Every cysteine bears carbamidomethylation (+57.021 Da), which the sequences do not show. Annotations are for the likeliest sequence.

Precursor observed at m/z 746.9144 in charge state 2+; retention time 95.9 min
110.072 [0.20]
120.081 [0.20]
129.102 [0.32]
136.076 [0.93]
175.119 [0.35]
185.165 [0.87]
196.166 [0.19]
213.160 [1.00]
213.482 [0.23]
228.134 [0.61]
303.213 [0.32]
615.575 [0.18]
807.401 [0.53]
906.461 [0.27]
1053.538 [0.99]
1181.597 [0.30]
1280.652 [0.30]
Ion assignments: y1 = 175.119 | y7 = 807.401 | y9 = 1053.538 | y10 = 1181.597 | b2 = 213.160 | a2 = 185.165 | int(VQ) = 228.134 | immonium F = 120.081
Possible identities:
* VIVQFVETMTGIR - confident
Mods: none
Calculated mass: 1491.8119 Da
Mass error: +1.5 ppm
Intensity explained: 62%
Cleavages seen: 5 of 12
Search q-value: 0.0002
Observed mass: 1491.814 Da

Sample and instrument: Taxonomy: Microbacterium sp. Recorded for this sample: strain: HG3. The enzyme used for digestion was trypsin. The instrument used was Q Exactive HF.